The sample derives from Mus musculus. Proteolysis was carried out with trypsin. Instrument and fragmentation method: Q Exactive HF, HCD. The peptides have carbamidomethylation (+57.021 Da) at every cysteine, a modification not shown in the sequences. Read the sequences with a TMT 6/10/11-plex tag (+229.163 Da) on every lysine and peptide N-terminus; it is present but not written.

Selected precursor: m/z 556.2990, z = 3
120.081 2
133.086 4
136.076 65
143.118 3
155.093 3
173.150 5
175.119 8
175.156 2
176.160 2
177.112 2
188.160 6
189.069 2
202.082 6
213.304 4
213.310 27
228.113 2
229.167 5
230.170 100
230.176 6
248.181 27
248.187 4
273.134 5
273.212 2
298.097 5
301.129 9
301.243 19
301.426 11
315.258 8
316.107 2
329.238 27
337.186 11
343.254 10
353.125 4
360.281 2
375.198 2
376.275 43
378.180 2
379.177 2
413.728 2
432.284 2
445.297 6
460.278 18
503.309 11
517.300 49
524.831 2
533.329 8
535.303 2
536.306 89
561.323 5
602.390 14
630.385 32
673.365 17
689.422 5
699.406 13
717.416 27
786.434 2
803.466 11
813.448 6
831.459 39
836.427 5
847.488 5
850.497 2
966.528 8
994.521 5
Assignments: 376.275 is y1 +K, 536.306 is y2 +C, 673.365 is y3 +H, 337.186 is y3 2+, 836.427 is y4 +Y, 329.238 is b1 +V, 460.278 is b2 +M, 517.300 is b3 +G, 630.385 is b4 +L, 717.416 is b5 +S, 831.459 is b6 +N, 994.521 is b7 +Y, 699.406 is b5-H2O, 813.448 is b6-H2O, 301.243 is a1, 432.284 is a2, 602.390 is a4, 689.422 is a5, 803.466 is a6, 966.528 is a7, 189.069 is int. MG, 202.082 is int. SN, 273.134 is int. YH-CO, 298.097 is int. HC, 301.129 is int. YH, 136.076 is immonium Y, 230.170 is cleaved tag
Top hit: VMGLSNYHCK
Chance of being right: 99%
Modifications: only the fixed ones | Chemical formula: C67[13C]8H121N17[15N]2O19S2 | Calculated mass: 1665.8737 Da | Precursor error: +0.9 ppm | Cleavages seen: 9 of 9 | Source protein: Deubiquitinating protein VCPIP1 (Vcpip1, Q8CDG3) | Protein positions: 118-127 | Taxon: Mus musculus | Measured neutral mass: 1665.875 Da